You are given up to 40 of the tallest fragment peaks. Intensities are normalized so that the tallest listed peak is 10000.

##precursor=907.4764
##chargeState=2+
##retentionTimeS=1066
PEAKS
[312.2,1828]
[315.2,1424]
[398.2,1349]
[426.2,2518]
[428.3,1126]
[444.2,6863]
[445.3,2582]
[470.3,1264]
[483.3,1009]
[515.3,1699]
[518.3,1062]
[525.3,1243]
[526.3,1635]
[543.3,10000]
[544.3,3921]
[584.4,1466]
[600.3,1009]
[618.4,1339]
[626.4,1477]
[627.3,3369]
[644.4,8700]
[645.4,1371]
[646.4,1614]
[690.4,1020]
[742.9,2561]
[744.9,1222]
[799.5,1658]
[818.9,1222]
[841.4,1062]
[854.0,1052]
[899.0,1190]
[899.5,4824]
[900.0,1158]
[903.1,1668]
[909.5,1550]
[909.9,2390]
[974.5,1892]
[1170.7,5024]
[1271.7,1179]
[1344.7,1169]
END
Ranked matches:
#1 DTLNVTPVNYLNSVHK - 99%
Modified residues: none; Molecular formula: C80H128N22O26; Error: +0.7 ppm; Share of listed intensity explained: 69%; Organism: Saccharomyces cerevisiae
Matched peaks: b3-H2O = 312.2, b4-H2O = 426.2, b4 = 444.2, b4 iso1 = 445.3, y4 = 470.3, a5 = 515.3, b5-H2O = 525.3, b5-NH3 = 526.3, b5 = 543.3, b5 iso1 = 544.3, y5 = 584.4, b6-H2O = 626.4, b6-NH3 = 627.3, b6 = 644.4, b6 iso1 = 645.4, y13²⁺ = 742.9, y14²⁺ = 799.5, y8 = 974.5, y10 = 1170.7, y11 = 1271.7, b12 = 1344.7

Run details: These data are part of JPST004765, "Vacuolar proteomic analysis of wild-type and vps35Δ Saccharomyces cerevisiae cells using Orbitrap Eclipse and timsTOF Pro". Species of origin: Saccharomyces cerevisiae. Recorded for this sample: strain: BY4741; material: isolated vacuoles; genotype: vps35 deletion; time: stationary phase. enzyme=trypsin. MS2 resolution: low (0.5 m/z tolerance).